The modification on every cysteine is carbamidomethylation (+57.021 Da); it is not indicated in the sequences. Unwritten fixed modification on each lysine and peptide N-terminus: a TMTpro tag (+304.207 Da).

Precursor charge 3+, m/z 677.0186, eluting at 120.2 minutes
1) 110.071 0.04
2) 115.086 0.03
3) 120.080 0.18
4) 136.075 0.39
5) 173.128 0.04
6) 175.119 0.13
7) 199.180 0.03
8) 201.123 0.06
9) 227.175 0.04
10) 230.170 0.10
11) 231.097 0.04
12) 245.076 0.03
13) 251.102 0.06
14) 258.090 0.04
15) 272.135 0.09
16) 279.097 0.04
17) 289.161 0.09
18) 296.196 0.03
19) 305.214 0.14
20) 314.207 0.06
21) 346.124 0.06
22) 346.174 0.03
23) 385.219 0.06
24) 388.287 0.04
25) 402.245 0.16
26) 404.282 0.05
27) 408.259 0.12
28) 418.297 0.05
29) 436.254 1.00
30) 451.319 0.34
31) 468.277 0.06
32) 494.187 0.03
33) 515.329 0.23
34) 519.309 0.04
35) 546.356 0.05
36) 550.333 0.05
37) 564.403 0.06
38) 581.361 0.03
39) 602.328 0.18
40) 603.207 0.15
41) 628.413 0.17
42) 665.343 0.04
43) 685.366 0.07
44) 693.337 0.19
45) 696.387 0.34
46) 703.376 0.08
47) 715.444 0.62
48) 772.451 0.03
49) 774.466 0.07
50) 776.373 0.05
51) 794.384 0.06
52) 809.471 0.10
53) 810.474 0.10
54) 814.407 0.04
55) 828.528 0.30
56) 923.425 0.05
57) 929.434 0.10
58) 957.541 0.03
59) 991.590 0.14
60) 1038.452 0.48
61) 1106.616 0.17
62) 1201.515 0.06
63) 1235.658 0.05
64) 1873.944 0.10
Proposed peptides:
  MPCTEDYLSLILNR 99%
Modifications: only the fixed ones; Theoretical neutral mass: 2028.0345 Da; Precursor error: -0.2 ppm; Matched intensity: 69%; Backbone bonds with an ion: 12 of 13; From protein: Albumin (ALB, P02769); Measured neutral mass: 2028.034 Da; Residues the ladder does not order: P2-C3
Fragment assignments: immonium Y (136.075) | LS-CO internal (173.128) | y1 (175.119) | LI-CO internal (199.180) | LS internal (201.123) | LI internal (227.175) | TE internal (231.097) | ED internal (245.076) | DY-CO internal (251.102) | PC internal (258.090) | y2-NH3 (272.135) | DY internal (279.097) | y2 (289.161) | LSL-H2O internal (296.196) | intact tag (305.214) | LSL internal (314.207) | TED internal (346.124) | y3-NH3 (385.219) | y3 (402.245) | a1 (408.259) | b1 (436.254) | y4 (515.329) | PCTED internal (603.207) | y5 (628.413) | a3 (665.343) | b3 (693.337) | y6 (715.444) | b4-H2O (776.373) | b4 (794.384) | y7 (828.528) | b5 (923.425) | y8 (991.590) | b6 (1038.452) | y9 (1106.616) | b7 (1201.515) | y10 (1235.658)

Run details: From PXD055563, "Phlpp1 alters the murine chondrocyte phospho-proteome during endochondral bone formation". Derived from Mus musculus. Digestion of the proteins employed trypsin. Instrument = Orbitrap Fusion Lumos.